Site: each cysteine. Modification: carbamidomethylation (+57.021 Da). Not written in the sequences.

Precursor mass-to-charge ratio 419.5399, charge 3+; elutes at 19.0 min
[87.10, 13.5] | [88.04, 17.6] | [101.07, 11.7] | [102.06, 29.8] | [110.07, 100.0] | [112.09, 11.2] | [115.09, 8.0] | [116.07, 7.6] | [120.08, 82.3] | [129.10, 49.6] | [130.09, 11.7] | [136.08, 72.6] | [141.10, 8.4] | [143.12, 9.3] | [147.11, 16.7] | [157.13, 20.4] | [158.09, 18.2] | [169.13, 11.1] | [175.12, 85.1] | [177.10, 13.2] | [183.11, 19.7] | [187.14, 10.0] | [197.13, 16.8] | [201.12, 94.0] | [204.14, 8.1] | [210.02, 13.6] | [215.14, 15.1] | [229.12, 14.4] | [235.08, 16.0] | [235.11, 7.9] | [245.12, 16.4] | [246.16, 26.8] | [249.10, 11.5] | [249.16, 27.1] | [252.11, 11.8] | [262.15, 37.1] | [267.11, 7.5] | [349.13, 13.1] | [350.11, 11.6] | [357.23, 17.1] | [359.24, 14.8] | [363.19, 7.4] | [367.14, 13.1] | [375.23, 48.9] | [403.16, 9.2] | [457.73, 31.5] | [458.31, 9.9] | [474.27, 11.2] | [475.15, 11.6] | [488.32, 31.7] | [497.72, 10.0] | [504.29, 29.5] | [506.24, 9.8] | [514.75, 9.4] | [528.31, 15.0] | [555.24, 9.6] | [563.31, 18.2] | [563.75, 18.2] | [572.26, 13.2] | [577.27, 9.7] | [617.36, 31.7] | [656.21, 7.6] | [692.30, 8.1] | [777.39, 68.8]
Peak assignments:
mz,ion
175.12,y1
262.15,y2
375.23,y3
488.32,y4
617.36,y5
777.39,y6
457.73,y7++
514.75,y8++
572.26,y9++
229.12,b2
158.09,y1-NH3
245.12,y2-NH3
357.23,y3-H2O
506.24,y8-NH3++
563.75,y9-NH3++
201.12,a2
252.11,NH internal
367.14,DNH internal
403.16,CEL internal
88.04,imm D
102.06,imm E
110.07,imm H
112.09,imm R-NH3
Sequences that fit:
1. LDNHCELLSR (0.99)
Mods: only the fixed ones
Error: -0.0 ppm
Backbone bonds with an ion: 9 of 9
Protein match: Protein Daple (CCDC88C, Q9P219)
Taxon: Homo sapiens

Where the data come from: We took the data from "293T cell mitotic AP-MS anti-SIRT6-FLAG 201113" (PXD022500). The specimen is from Homo sapiens. Conditions of this sample: strain: HEK293T; material: cells; treatment: paclitaxel (mitotic arrest); time: mitosis; medium: DMEM with 10% fetal bovine serum; extract: anti-FLAG immunoprecipitation, in-gel digest. For digestion, trypsin was used. Note that the data were acquired on Q Exactive HF with HCD fragmentation.